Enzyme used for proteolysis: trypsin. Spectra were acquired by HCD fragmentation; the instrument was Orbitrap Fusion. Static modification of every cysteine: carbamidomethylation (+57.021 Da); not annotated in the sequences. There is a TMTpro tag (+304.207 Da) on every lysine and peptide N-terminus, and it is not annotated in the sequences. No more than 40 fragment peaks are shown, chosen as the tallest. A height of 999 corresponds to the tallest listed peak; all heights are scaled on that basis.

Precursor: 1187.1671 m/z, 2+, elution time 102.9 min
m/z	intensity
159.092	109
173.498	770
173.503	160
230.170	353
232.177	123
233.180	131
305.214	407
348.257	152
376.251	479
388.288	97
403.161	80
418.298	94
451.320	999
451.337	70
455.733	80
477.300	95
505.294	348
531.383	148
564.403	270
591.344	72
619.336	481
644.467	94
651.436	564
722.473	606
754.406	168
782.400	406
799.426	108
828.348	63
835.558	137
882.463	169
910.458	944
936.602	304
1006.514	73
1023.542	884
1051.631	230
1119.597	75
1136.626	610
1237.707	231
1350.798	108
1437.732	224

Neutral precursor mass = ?
Taking the proton mass 1.00728 off the m/z and then multiplying by 2 gives 2372.320 Da.

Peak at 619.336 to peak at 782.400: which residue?
The gap amounts to 163.064; the matching residue is tyrosine (Y) at residue mass 163.063.

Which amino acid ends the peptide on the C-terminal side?
That is lysine (K).

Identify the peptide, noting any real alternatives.
AENYQLLWDTIASLK 0.99

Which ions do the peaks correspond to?
451.32 (y(1)), 564.40 (y(2)), 651.44 (y(3)), 722.47 (y(4)), 835.56 (y(5)), 936.60 (y(6)), 1051.63 (y(7)), 1237.71 (y(8)), 1350.80 (y(9)), 376.25 (b(1)), 505.29 (b(2)), 619.34 (b(3)), 782.40 (b(4)), 910.46 (b(5)), 1023.54 (b(6)), 1136.63 (b(7)), 1437.73 (b(9)), 1006.51 (b(6)-NH3), 1119.60 (b(7)-NH3), 348.26 (a(1)), 477.30 (a(2)), 591.34 (a(3)), 754.41 (a(4)), 882.46 (a(5)), 403.16 (int WDT), 159.09 (immonium W), 305.21 (cleaved tag)

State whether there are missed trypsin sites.
No.

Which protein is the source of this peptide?
Discs, large homolog 2 (Drosophila), isoform CRA_a (Dlg2, A6I655), residues 15 to 29.